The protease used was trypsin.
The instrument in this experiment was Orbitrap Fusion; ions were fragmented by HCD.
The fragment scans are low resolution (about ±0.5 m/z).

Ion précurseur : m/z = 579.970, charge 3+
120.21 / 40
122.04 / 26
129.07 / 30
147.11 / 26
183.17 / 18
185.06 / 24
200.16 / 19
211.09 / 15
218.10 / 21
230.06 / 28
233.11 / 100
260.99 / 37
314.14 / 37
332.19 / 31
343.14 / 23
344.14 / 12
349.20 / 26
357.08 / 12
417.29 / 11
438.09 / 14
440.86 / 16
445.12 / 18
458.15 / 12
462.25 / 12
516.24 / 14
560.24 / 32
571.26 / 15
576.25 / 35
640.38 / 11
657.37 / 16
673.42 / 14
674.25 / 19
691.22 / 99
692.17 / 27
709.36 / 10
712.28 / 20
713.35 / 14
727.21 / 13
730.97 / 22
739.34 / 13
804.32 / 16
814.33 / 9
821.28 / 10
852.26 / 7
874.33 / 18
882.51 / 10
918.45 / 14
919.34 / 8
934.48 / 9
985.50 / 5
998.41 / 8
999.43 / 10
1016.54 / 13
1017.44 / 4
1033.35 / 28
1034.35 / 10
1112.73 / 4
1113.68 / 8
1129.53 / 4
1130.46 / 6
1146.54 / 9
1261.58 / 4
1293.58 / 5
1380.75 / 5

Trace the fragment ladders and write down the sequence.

The precursor ion at m/z 579.970 carries charge 3+, so its neutral mass is 1736.888 Da.

y-ion ladder, read starting at the C-terminus, from H2O plus a proton (19.018):
y1 147.11: +128.09 = K/Q
y2 218.10: +70.99 = A
y3 349.20: +131.10 = M
y4 462.25: +113.05 = L/I
y5 576.25: +114.00 = N
y6 691.22: +114.97 = D
y7 804.32: +113.10 = L/I
y8 918.45: +114.13 = N
y9 1033.35: +114.90 = D
y10 1146.54: +113.19 = L/I
y11 1293.58: +147.04 = F
y12 1380.75: +87.17 = S
MH+ exceeds the last y ion by 357.15, corresponding to a stretch of undetermined residues

b ladder (N-terminus first), start = proton (1.007):
b2 260.99: +259.98 = a gap consistent with E + M, or F + L/I, or L/I + M(+15.99), or P + Y
b4 445.12: +184.13 = a gap consistent with A + L/I, or P + S
b 934.48: +489.36 = a stretch of undetermined residues

Between the cleavages of b 260.99 and y 1380.75, by the precursor mass: 97.16 = P

Together the steps give <gap 259.98>PSFLDNLDNLMA(K/Q), with each open stretch written as its mass. Read L as L or I.

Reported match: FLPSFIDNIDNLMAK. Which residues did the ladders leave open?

- FL: calculated 260.152, observed 259.98
The whole peptide comes to 1736.881 Da, against 1736.888 measured.

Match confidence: high
Annotated peaks: 233.11 [a2], 691.22 [y6], 120.21 [immonium F], 260.99 [b2], 576.25 [y5], 129.07 [y1-H2O], 1033.35 [y9], 692.17 [y6 isotope], 147.11 [y1], 349.20 [y3], 218.10 [y2], 674.25 [y6-NH3], 445.12 [b4], 804.32 [y7], 918.45 [y8], 739.34 [y13 2+], 462.25 [y4], 1034.35 [y9 isotope], 934.48 [b8], 1146.54 [y10], 919.34 [y8 isotope], 1380.75 [y12], 1293.58 [y11], 1129.53 [y10-NH3]